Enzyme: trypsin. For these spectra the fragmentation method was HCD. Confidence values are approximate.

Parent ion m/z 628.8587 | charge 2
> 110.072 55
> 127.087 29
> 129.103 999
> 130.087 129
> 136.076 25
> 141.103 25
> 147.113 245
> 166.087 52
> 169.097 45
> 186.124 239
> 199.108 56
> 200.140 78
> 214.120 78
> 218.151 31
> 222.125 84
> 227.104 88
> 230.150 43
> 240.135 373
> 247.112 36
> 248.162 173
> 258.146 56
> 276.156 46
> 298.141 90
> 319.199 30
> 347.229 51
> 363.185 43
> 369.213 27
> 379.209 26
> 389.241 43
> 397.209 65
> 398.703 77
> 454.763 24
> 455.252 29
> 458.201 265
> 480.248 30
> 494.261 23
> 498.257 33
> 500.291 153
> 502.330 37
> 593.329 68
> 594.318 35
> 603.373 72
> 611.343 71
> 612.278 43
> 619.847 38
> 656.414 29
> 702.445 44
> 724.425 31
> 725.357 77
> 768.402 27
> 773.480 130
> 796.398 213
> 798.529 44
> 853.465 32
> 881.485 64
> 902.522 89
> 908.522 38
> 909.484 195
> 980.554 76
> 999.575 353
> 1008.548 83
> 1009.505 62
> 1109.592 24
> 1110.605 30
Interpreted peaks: y1-H2O at 129.103, y1-NH3 at 130.087, y1 at 147.113, a2 at 230.150, b2-H2O at 240.135, b2 at 258.146, y2 at 276.156, internal-PEA at 298.141, y3 at 389.241, internal-PEAV at 397.209, internal-PEAVT at 498.257, y9++ at 500.291, y4 at 502.330, y5 at 603.373, internal-PEAVTL at 611.343, y6 at 702.445, y7 at 773.480, y8 at 902.522, y9 at 999.575, b10 at 1110.605
Top hit: EKPEAVTLLEK
Probability: 0.99
Next best: none
Chemical formula: C56H97N13O19; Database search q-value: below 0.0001; Measured neutral mass: 1255.703 Da; Stretches of unproven order: E1-K2